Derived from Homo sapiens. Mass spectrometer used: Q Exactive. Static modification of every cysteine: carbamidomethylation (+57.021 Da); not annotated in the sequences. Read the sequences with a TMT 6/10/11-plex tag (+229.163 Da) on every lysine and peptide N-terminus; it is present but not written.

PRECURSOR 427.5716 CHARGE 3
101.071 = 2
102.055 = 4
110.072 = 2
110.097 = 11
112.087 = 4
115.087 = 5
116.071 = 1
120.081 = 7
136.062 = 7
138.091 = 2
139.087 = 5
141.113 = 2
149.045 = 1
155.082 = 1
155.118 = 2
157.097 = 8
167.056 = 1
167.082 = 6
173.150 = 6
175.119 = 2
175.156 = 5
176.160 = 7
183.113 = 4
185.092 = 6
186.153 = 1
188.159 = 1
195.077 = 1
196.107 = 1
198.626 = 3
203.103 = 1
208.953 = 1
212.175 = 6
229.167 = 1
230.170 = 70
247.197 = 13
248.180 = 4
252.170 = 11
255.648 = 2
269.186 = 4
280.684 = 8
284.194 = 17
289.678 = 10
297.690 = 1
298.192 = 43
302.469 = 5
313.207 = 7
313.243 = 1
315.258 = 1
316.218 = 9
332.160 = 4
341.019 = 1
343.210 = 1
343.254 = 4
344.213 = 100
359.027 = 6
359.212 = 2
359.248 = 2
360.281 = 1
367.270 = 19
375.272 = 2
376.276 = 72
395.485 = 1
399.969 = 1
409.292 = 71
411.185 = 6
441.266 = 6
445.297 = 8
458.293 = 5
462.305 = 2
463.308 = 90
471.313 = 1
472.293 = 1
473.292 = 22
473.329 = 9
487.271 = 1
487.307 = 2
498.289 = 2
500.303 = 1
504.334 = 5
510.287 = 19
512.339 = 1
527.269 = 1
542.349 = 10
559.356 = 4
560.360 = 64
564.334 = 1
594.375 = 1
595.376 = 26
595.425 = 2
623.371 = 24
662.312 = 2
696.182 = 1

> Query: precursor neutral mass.
The calculation (m/z − 1.00728) × 3 returns 1279.693 Da.

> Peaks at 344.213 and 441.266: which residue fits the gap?
The interval measures 97.053 and matches proline (P), residue mass 97.053.

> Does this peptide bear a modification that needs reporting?
Yep: phosphorylation on S3.

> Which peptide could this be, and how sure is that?
NPS[Phospho]LPSK
Match confidence: confident, 99%

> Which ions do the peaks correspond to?
344.213 = b(1), 463.308 = y(2), 376.276 = y(1), 230.170 = whole tag, 560.360 = y(3), 623.371 = b(4)-H3PO4, 510.287 = b(3)-H3PO4, 542.349 = y(3)-H2O, 316.218 = a(1), 445.297 = y(2)-H2O, 157.097 = int. PS-CO, 280.684 = y(3)++, 441.266 = b(2), 167.082 = int. PS-H2O, 185.092 = int. PS, 359.248 = y(1)-NH3

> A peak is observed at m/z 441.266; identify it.
The signal at m/z 441.266 is annotated b(2): the first 2 residues (NP), charge 1+.